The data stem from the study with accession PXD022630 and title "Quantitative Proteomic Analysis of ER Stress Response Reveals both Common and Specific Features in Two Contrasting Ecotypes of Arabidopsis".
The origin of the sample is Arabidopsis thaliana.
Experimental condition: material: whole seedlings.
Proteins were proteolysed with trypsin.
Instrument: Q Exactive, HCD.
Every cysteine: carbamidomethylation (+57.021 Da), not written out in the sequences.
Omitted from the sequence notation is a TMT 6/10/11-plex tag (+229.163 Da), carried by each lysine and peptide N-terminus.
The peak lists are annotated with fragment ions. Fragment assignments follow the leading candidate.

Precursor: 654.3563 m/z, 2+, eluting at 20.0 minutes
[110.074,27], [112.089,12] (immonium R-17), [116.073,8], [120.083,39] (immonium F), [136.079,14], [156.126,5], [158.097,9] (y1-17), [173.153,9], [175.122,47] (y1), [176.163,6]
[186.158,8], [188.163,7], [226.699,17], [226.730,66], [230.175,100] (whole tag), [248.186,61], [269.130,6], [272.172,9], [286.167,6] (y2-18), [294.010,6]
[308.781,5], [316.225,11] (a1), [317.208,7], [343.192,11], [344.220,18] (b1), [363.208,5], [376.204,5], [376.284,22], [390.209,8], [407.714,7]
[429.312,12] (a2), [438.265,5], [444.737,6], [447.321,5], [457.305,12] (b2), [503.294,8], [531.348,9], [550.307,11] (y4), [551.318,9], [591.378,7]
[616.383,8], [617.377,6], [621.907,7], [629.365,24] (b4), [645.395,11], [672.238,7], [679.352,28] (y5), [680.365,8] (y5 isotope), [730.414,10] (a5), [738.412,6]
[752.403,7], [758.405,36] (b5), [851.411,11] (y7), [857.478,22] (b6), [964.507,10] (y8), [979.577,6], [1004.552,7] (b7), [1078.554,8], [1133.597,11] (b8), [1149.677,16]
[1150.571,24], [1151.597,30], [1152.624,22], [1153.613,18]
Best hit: NLGDEVFER
Match confidence: 99%
Chemical formula: C54[13C]4H91N14[15N]O19; Error: +19.9 ppm; Share of listed intensity explained: 45%; Cleavages seen: 7 of 8; Observed mass: 1306.698 Da